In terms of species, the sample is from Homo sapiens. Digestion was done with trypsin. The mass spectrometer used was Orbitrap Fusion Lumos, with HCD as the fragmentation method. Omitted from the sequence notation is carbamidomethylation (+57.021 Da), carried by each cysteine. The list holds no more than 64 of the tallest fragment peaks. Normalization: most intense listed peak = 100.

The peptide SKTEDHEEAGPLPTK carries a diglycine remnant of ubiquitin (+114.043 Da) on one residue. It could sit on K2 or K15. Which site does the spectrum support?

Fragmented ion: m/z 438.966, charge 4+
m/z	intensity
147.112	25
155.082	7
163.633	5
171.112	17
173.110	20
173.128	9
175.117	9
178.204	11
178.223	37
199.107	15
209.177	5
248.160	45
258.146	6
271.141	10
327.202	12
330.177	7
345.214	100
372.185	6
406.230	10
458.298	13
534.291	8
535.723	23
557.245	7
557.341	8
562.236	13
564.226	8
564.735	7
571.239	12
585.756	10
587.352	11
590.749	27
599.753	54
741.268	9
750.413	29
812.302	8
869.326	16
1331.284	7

The site is K2, and the peptide is written SK(+114.04)TEDHEEAGPLPTK. K2, not K15, is consistent with y2 at 248.160, y3 at 345.214 and b10++ at 599.753.

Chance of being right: 99%
Peak annotations:
147.112: y1 +K
248.160: y2 +T
345.214: y3 +P
173.110: y3++
458.298: y4 +L
330.177: b2 +SK(+114.04)
535.723: b8++
571.239: b9++ +A
599.753: b10++ +G
327.202: y3-H2O
562.236: b9-H2O++
590.749: b10-H2O++
155.082: internal GP
171.112: internal PT-CO
199.107: internal PT